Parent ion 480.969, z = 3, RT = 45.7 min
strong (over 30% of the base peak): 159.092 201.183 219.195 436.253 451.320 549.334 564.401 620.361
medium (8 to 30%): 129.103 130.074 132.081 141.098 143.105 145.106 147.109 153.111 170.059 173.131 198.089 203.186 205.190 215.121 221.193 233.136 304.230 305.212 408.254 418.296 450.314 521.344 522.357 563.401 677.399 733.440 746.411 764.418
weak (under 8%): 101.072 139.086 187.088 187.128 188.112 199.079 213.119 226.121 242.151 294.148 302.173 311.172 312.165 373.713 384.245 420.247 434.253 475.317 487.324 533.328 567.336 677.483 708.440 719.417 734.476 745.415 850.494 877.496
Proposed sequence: [+304.2054]-MLQSLLK[+304.2054]
Confidence: 0.90
Modified residues: an iTRAQ 8-plex tag on the N-terminus and an iTRAQ 8-plex tag on K7
Bonds covered: 6 of 6
Precursor neutral mass: 1439.885 Da
What each peak is: 101.072 is imm. Q; 305.212 is whole tag; 408.254 is a1; 436.253 is b1; 451.320 is y1; 521.344 is a2; 549.334 is b2; 564.401 is y2; 677.399 is b3; 677.483 is y3; 746.411 is b4-H2O; 764.418 is b4; 877.496 is b5

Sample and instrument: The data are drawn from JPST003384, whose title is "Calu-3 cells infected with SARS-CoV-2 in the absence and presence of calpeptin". Taxonomy: Homo sapiens. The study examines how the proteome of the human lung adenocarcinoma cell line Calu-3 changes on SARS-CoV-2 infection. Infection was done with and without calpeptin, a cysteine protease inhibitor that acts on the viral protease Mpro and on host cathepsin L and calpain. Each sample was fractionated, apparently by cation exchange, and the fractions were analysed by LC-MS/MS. enzyme=trypsin. Spectra from TripleTOF 5600.